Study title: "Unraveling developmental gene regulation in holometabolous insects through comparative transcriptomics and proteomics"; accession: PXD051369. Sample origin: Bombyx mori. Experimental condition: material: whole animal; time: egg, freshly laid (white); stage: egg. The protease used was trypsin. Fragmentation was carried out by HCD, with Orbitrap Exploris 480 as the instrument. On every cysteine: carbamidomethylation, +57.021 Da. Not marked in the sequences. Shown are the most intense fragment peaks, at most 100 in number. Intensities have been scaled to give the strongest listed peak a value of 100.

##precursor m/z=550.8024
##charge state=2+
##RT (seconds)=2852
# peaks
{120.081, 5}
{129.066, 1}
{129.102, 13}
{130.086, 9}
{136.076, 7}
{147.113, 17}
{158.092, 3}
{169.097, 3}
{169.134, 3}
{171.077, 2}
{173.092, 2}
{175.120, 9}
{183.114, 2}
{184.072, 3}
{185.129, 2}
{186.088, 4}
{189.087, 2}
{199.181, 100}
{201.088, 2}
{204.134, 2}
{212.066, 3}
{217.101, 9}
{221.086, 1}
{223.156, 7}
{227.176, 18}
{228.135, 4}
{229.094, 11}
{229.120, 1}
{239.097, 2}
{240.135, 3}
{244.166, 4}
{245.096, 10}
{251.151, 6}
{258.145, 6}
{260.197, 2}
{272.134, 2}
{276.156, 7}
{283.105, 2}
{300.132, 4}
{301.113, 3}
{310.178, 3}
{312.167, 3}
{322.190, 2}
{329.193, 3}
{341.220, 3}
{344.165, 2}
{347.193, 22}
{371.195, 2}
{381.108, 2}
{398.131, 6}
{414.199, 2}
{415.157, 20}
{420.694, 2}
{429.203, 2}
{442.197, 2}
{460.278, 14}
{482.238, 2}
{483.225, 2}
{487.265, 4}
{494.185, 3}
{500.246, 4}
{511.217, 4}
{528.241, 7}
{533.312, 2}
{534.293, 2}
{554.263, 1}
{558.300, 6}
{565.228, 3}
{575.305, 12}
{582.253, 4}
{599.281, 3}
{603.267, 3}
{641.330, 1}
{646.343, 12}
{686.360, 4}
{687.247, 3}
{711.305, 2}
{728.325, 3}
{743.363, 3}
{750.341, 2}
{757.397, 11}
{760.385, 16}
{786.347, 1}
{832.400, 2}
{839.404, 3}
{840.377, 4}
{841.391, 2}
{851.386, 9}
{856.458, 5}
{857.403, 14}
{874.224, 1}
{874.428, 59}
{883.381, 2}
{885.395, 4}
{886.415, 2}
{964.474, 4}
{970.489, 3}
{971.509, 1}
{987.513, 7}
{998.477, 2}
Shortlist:
- LINNADIAEK | 99%
PTMs: none | Calculated mass: 1099.5873 Da | Mass error: +2.6 ppm | Bond coverage: 9 of 9 | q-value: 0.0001 | Protein's organism: Bombyx mori | Precursor neutral mass: 1099.590 Da
Peak identities: 147.113 [y1+]; 276.156 [y2+]; 347.193 [y3+]; 460.278 [y4+]; 575.305 [y5+]; 646.343 [y6+]; 760.385 [y7+]; 874.428 [y8+]; 987.513 [y9+]; 227.176 [b2+]; 341.220 [b3+]; 641.330 [b6+]; 129.102 [y1-H2O+]; 130.086 [y1-NH3+]; 258.145 [y2-H2O+]; 743.363 [y7-NH3+]; 857.403 [y8-NH3+]; 429.203 [y8-NH3++]; 970.489 [y9-NH3+]; 199.181 [a2+]; 158.092 [int(NA-CO)]; 173.092 [int(AE-CO)]; 185.129 [int(IA)]; 186.088 [int(NA)]; 201.088 [int(AE)]; 228.135 [int(IN)]; 229.094 [int(NN)]; 229.120 [int(DI)]; 300.132 [int(NNA)]; 301.113 [int(NAD)]; 371.195 [int(ADIA)]; 414.199 [int(NADI)]; 415.157 [int(NNAD)]